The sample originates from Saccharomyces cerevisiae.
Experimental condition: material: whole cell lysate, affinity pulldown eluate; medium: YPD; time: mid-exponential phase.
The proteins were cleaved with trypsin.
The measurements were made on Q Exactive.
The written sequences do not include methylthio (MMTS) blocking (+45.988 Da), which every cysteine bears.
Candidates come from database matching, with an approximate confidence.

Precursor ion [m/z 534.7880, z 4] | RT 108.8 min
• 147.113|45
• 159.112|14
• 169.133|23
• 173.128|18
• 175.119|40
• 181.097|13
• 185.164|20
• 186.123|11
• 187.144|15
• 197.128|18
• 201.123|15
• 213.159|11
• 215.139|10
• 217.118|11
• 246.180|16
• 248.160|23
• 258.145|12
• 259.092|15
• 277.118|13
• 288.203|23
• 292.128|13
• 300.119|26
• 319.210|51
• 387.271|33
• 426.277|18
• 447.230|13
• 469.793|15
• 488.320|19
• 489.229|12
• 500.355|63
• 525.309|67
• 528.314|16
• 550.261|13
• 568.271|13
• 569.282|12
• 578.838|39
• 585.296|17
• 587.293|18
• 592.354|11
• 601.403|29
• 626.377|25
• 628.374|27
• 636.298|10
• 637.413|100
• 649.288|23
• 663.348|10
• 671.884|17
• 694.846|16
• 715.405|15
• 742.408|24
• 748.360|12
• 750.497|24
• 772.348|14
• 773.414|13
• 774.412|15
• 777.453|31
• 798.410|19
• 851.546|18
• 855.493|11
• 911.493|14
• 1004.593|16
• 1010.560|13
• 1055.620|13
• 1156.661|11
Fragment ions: 147.113 y1 +K; 246.180 y2 +V; 1055.620 y10; 528.314 y10++; 1156.661 y11 +T; 578.838 y11++; 671.884 y13++ +SV; 715.405 y14++ +S; 186.123 b2 +GK; 489.229 b5 +DST; 636.298 b6 +F; 742.408 y15-NH3++
Suggested sequence: GKDSTFASSVTGTLRPGDLVK (0.99)
Monoisotopic mass: 2135.1222 Da
Intensity explained: 17%
Protein: Probable metalloprotease ARX1 (ARX1, Q03862)
Residues: 120-140
Precursor neutral mass: 2135.123 Da
Further peaks fit a co-eluting peptide: ICRPLIIVSDGQSR/3 at m/z 534.95, with 175.119 y1; 447.230 y4; 649.288 y6; 748.360 y7; 855.493 b7